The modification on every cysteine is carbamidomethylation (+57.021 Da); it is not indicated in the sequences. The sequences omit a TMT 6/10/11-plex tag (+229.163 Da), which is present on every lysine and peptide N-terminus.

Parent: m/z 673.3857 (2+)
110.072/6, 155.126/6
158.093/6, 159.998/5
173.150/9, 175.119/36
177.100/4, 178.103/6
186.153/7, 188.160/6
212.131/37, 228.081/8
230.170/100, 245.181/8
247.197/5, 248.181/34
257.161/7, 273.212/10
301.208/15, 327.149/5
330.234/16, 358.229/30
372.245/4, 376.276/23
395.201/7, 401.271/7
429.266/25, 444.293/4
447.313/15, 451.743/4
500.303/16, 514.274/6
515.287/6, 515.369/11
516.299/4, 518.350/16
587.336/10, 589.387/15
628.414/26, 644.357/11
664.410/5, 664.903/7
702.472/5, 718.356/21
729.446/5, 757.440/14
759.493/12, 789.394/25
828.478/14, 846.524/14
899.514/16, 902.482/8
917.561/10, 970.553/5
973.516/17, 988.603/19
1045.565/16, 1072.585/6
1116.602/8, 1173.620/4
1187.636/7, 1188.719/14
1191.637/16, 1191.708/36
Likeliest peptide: AAGSSDAIAVVR (0.99)
Chemical formula: C54[13C]4H101N16[15N]O19 | Mass error: +0.3 ppm | Bond coverage: 10 of 11 | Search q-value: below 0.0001 | Source protein: DUF2190 family protein (Synpcc7942_0735, Q31QA2) | Species: Synechococcus elongatus | Stretches of unproven order: S5-D6
Peak identities: {"y1": 175.12, "y4": 444.29, "y6": 628.41, "y11": 1045.57, "b1": 301.21, "b2": 372.25, "b3": 429.27, "b4": 516.30, "b6": 718.36, "b7": 789.39, "b8": 902.48, "b9": 973.52, "b10": 1072.59, "y1-NH3": 158.09, "y2-NH3": 257.16, "a1": 273.21, "a3": 401.27, "tag ion": 230.17}
Apparently also in the isolation window: QAASGLAAAK (2+, m/z 673.41): y1 376.28, y2 447.31, b3 500.30, y3 518.35, b4 587.34, y4 589.39, b5 644.36, y5 702.47, b6 757.44, y6 759.49, b7 828.48, y7 846.52, b8 899.51, y8 917.56, b9 970.55, y9 988.60

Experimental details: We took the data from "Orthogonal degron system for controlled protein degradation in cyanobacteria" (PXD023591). Organism: Synechococcus elongatus PCC 7942 = FACHB-805. The sample: strain: PCC 7942; method: TMT labelling, nanoLC-MS/MS Q Exactive HF-X, HCD DDA; mixed conditions: uninduced, 2 h induced, 4 h induced degron system (3 replicates each). The digestion used trypsin.